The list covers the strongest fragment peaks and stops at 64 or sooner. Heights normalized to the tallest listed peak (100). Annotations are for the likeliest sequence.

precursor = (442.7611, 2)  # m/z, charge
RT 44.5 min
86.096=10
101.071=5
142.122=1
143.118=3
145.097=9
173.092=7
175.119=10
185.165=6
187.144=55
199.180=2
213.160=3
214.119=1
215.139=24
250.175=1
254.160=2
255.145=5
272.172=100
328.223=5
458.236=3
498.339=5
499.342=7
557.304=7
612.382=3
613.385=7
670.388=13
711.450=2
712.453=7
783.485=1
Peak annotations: 175.119 (y1); 272.172 (y2); 458.236 (y4); 557.304 (y5); 670.388 (y6); 215.139 (b2); 328.223 (b3); 254.160 (y2-H2O); 255.145 (y2-NH3); 187.144 (a2); 185.165 (internal LV-CO); 213.160 (internal LV); 86.096 (imm L/I)
Possible sequences:
1) TLLVADPR, 0.99
Formula: C39H69N11O12; Error: -5.7 ppm; Matched intensity: 80%; Precursor neutral mass: 883.508 Da; Stretches of unproven order: T1-L2, A5-D6

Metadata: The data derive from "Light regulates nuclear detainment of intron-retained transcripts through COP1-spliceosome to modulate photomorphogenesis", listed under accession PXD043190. Sample source (organism): Arabidopsis thaliana. Enzyme used for proteolysis: trypsin. Peptides were fragmented with HCD and the spectra were recorded on Orbitrap Fusion.